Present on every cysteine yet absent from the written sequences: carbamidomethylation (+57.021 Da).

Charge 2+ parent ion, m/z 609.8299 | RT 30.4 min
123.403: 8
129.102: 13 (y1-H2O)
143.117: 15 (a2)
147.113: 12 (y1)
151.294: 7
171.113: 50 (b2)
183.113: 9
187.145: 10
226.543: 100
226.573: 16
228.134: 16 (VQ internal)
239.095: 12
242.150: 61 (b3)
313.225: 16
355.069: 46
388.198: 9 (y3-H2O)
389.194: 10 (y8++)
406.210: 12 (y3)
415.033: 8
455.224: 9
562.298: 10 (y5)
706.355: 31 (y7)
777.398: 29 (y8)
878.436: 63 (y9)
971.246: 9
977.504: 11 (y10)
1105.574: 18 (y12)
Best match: IGAVTAGSGVQMK, probability 99%
Mods: none | Chemical formula: C51H91N15O17S | Theoretical neutral mass: 1217.6438 Da | Precursor error: +1.2 ppm | Intensity explained: 59% | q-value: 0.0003 | Protein match: ATP-grasp domain-containing protein (FOMPIDRAFT_50734, S8EG10)

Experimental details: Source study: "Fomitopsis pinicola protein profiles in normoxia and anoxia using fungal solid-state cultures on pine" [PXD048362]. Biological source: Fomitopsis pinicola. Peptides were produced with trypsin as the protease. The instrument used was Orbitrap Exploris 480.